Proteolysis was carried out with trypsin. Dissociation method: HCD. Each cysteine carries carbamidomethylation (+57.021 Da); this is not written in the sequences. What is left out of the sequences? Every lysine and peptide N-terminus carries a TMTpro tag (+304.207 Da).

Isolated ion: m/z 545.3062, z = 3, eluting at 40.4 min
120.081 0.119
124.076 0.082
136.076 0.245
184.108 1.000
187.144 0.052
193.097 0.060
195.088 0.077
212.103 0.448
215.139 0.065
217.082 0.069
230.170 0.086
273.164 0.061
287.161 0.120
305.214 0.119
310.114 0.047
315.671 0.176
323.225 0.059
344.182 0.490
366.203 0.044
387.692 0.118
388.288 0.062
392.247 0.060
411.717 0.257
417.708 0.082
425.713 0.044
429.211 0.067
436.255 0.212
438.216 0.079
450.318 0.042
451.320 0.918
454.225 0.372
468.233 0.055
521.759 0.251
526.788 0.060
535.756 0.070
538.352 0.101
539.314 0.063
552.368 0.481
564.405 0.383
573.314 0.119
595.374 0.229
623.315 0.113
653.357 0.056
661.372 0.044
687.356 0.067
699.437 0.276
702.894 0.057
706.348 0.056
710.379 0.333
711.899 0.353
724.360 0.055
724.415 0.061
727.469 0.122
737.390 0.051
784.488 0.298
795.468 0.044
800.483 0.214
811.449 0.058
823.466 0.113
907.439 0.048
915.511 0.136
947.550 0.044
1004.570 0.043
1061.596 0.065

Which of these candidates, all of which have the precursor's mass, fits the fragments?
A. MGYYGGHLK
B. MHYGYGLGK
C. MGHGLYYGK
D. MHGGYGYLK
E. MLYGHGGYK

Which one? D, MHGGYGYLK. Matched b and y fragment ions: 4 for A, 5 for B, 7 for C, 17 for D and 2 for E.

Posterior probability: 99%
Matched peaks: y(1) 451.320, y(2) 564.405, y(3) 727.469, y(4) 784.488, y(5) 947.550, y(6) 1004.570, y(7) 1061.596, b(1) 436.255, b(2) 573.314, b(2) 2+ 287.161, b(3) 2+ 315.671, b(4) 687.356, b(4) 2+ 344.182, b(5) 2+ 425.713, b(6) 907.439, b(6) 2+ 454.225, b(7) 2+ 535.756, imm Y 136.076, whole tag 305.214